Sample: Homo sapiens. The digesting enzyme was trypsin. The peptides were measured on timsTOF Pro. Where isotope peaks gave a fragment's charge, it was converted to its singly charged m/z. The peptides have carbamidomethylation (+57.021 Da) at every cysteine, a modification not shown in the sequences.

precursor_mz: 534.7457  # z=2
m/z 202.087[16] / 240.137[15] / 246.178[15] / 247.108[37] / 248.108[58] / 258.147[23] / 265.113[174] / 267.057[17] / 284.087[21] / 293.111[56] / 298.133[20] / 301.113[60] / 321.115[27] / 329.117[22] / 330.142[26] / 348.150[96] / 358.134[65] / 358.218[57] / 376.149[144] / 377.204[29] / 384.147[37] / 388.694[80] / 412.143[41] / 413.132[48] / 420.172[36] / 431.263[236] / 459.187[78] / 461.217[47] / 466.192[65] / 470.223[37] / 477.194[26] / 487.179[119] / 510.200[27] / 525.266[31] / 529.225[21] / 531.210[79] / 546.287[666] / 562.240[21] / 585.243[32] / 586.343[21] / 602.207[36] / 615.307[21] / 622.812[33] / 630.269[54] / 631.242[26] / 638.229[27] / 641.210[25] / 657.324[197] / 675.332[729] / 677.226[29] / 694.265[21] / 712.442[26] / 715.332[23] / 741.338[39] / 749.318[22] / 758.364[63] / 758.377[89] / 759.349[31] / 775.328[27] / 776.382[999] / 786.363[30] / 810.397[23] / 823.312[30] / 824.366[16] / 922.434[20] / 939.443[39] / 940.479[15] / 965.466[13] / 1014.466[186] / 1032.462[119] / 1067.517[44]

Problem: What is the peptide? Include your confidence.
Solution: EYTEDGQVK - near certain

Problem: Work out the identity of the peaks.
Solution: y2 246.178, a2 265.113, b2 293.111, internal DGQ 301.113, b3-H2O 376.149, y7++ 388.694, y4 431.263, y8-H2O++ 461.217, y8++ 470.223, y5 546.287, b5 638.229, y6-H2O 657.324, y6 675.332, y7-H2O 758.364, y7-NH3 759.349, y7 776.382, b7 823.312, y8 939.443

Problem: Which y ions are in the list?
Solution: y2, y4, y5, y6, y7 and y8.